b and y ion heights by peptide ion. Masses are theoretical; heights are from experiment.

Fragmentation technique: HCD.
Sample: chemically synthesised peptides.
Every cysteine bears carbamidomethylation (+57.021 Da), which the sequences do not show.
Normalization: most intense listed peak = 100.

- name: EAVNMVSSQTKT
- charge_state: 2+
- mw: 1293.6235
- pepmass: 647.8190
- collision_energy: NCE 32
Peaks
120.066;4 y1+
201.087;74 b2+
248.160;20 y2+
300.155;17 b3+
349.208;16 y3+
414.198;11 b4+
477.267;7 y4+
498.245;2 y9++
545.239;13 b5+
564.299;25 y5+
644.307;4 b6+
651.331;100 y6+
750.399;77 y7+
881.440;45 y8+
995.483;76 y9+
1094.551;18 y10+
1165.588;3 y11+

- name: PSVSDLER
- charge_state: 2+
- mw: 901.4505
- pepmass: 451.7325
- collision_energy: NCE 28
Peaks
175.119;17 y1+
185.092;36 b2+
284.160;11 b3+
371.193;4 b4+
417.246;14 y3+
486.219;4 b5+
532.273;12 y4+
619.305;62 y5+
718.373;52 y6+
805.405;100 y7+

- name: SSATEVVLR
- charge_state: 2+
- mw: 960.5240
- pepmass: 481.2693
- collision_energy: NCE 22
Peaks
175.071;46 b2+
175.119;12 y1+
246.108;13 b3+
288.203;16 y2+
308.195;1 y5++
347.156;21 b4+
358.719;13 y6++
387.271;33 y3+
394.237;22 y7++
437.753;9 y8++
476.199;11 b5+
486.340;55 y4+
575.267;9 b6+
615.382;71 y5+
674.336;5 b7+
716.430;100 y6+
787.467;95 y7+
874.499;5 y8+

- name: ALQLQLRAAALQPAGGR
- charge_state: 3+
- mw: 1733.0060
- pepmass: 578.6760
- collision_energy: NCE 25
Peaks
185.128;17 b2+
229.130;24 y5++
313.187;16 b3+
360.199;4 y4+
447.780;8 b8++
457.252;100 y5+
483.298;15 b9++
518.817;21 b10++
534.307;8 y11++
575.359;12 b11++
585.310;24 y6+
590.849;7 y12++
639.388;5 b12++
654.878;27 y13++
698.394;8 y7+
711.420;50 y14++
769.432;9 y8+
775.450;66 y15++
965.589;14 b9+
1036.626;28 b10+
1149.710;13 b11+
1277.769;3 b12+

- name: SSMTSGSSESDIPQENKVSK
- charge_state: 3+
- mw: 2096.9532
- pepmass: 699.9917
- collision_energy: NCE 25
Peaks
147.113;1 y1+
175.071;13 b2+
234.145;5 y2+
306.112;6 b3+
333.213;2 y3+
407.159;14 b4+
461.308;1 y4+
465.256;20 y8++
494.192;2 b5+
521.798;6 y9++
551.213;1 b6+
575.351;3 y5+
579.312;1 y10++
622.828;4 y11++
638.245;1 b7+
687.349;4 y12++
704.394;2 y6+
730.865;12 y13++
774.381;14 y14++
802.892;56 y15++
832.452;2 y7+
846.408;94 y16++
896.932;100 y17++
929.505;47 y8+
962.452;27 y18++
1005.968;2 y19++
1042.589;6 y9+
1056.379;3 b11+
1157.616;2 y10+
1169.463;1 b12+
1244.648;4 y11+
1373.691;1 y12+

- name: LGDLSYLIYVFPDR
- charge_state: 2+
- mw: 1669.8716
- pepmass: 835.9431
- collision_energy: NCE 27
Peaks
171.113;5 b2+
175.119;11 y1+
286.140;52 b3+
387.199;48 y3+
399.224;12 b4+
486.256;13 b5+
534.267;69 y4+
633.336;35 y5+
649.319;21 b6+
762.403;28 b7+
796.399;100 y6+
875.487;13 b8+
909.483;83 y7+
1022.567;68 y8+
1038.551;8 b9+
1137.619;6 b10+
1185.630;43 y9+
1272.662;49 y10+
1385.746;4 y11+

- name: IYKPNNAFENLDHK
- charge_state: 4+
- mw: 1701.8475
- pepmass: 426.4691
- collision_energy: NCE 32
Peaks
147.113;67 y1+
200.103;17 y3++
284.172;100 y2+
378.188;12 y6++
399.199;54 y3+
451.722;14 y7++
476.241;15 y12+++
512.283;28 y4+
544.262;15 y9++
601.283;13 y10++
626.326;51 y5+
649.810;58 y11++
755.368;53 y6+
902.437;29 y7+
973.474;10 y8+

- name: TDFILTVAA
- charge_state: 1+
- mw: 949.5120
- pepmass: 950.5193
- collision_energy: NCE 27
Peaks
161.092;3 y2+
217.082;6 b2+
260.160;3 y3+
361.208;3 y4+
364.150;100 b3+
474.292;8 y5+
477.234;97 b4+
590.318;48 b5+
691.366;36 b6+
790.435;15 b7+
861.472;12 b8+

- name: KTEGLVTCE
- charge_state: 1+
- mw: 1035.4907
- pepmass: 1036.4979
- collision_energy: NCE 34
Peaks
308.091;34 y2+
409.139;24 y3+
529.298;61 b5+
628.366;100 b6+
729.414;35 b7+
889.445;21 b8+

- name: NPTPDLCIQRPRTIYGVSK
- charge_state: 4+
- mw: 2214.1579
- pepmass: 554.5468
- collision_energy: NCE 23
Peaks
147.113;2 y1+
212.103;17 b2+
234.145;1 y2+
313.151;8 b3+
473.281;3 y12+++
526.624;21 y13+++
554.963;58 b14+++
564.319;11 y14+++
602.661;7 y15+++
635.012;100 y16+++
668.695;32 y17+++
701.046;13 y18+++

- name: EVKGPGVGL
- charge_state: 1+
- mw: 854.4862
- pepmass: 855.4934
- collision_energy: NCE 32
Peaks
189.123;6 y2+
288.192;6 y3+
357.213;7 b3+
414.235;16 b4+
442.266;100 y5+
499.287;94 y6+
511.287;6 b5+
568.309;6 b6+
627.382;81 y7+
667.377;32 b7+
724.399;8 b8+
726.451;11 y8+